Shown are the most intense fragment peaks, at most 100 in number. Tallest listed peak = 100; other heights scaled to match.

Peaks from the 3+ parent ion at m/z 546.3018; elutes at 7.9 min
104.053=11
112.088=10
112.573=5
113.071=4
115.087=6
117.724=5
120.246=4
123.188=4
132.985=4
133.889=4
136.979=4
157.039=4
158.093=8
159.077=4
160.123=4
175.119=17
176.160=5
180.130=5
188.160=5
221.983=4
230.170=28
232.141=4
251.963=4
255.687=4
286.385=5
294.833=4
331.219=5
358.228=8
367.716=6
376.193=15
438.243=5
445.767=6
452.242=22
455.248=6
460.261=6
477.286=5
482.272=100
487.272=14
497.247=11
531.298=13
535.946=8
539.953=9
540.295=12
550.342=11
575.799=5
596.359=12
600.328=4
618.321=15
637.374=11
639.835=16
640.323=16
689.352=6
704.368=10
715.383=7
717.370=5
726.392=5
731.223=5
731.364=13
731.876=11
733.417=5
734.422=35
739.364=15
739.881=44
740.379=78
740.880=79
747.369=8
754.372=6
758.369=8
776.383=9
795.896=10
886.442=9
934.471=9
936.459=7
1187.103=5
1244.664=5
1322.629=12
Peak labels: y3+ at 550.342, y4+ at 637.374, y5+ at 734.422, y5++ at 367.716, y6++ at 445.767, y10++ at 639.835, b2+ at 460.261, b3+ at 531.298, b4+ at 618.321, b5+ at 747.369, b6++ at 452.242, y1-NH3++ at 180.130, b4-H2O+ at 600.328, b6-NH3+ at 886.442, a1+ at 331.219, p-H2O+++ at 540.295, R-NH3 immonium at 112.088, tag ion at 230.170
Top candidate: [+229.1629]-ETASERPSSSK[+229.1629], 99%
Mods: a TMT 6/10/11-plex tag on the N-terminus and a TMT 6/10/11-plex tag on K11 | Monoisotopic mass: 1635.8834 Da | Matched intensity: 24% | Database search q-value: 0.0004 | Protein's organism: Gallus gallus | Precursor neutral mass: 1635.884 Da

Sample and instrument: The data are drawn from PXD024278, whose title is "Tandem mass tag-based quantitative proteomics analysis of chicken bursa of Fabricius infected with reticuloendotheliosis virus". Source species: Gallus gallus. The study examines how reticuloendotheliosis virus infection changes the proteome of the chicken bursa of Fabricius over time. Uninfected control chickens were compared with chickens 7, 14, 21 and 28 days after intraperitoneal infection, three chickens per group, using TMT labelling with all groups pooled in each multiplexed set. Experimental condition: strain: specific-pathogen-free chicken; material: bursa of Fabricius; fraction: 5. Digestion was done with trypsin. Fragment spectra were generated by HCD and measured on Q Exactive Plus.